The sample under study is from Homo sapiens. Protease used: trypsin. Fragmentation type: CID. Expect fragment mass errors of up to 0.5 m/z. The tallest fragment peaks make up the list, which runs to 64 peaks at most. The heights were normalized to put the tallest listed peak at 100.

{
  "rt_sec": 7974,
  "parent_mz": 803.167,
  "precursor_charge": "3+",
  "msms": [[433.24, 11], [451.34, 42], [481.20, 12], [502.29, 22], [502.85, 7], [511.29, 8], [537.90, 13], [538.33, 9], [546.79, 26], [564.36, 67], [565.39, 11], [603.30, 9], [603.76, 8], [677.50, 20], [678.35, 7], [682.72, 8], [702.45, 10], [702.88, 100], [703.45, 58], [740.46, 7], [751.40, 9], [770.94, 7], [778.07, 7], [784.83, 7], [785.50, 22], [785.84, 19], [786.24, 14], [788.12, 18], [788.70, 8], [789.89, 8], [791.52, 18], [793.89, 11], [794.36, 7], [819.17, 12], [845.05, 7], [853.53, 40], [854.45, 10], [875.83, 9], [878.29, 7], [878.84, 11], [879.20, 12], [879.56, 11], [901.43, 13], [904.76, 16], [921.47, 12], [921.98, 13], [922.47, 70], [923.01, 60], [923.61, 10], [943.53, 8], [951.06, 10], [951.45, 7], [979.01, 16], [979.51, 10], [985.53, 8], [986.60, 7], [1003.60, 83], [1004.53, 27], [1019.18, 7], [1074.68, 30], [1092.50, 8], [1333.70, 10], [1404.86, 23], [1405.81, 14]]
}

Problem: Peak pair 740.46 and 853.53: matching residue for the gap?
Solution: The residue matching the gap of 113.07 is leucine or isoleucine (L/I), residue mass 113.08.

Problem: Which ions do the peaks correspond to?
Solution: 451.34 y1 +K[TMTpro]; 564.36 y2 +L; 677.50 y3 +I; 1003.60 y6 +PTQ; 1074.68 y7 +A; 778.07 y12²⁺; 433.24 b1 +[TMTpro]-Q; 740.46 b4 +PPL; 853.53 b5 +L; 511.29 b7²⁺ +PA; 546.79 b8²⁺ +A; 603.30 b9²⁺ +L; 1333.70 b10 +Q; 1404.86 b11 +A; 702.88 b11²⁺; 751.40 b12²⁺ +P; 922.47 b15²⁺ +TQI; 502.29 a2 or y6²⁺; 537.90 y7²⁺ or b8-H2O²⁺; 565.39 y2 isotope; 678.35 y3 isotope; 854.45 b5 isotope; 1004.53 y6 isotope; 1405.81 b11 isotope

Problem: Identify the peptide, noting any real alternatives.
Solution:
* [TMTpro]-QPPLLPAALQAPTQILK[TMTpro] [very strong, 99%]

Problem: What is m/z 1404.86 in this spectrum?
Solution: m/z 1404.86, ion b11, the first 11 residues (QPPLLPAALQA), charge 1+.

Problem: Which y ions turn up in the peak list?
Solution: y1, y2, y3, y6, y7 and y12.

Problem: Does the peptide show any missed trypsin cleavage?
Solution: No missed sites.

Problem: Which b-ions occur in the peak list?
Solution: b1, b4, b5, b7, b8, b9, b10, b11, b12 and b15.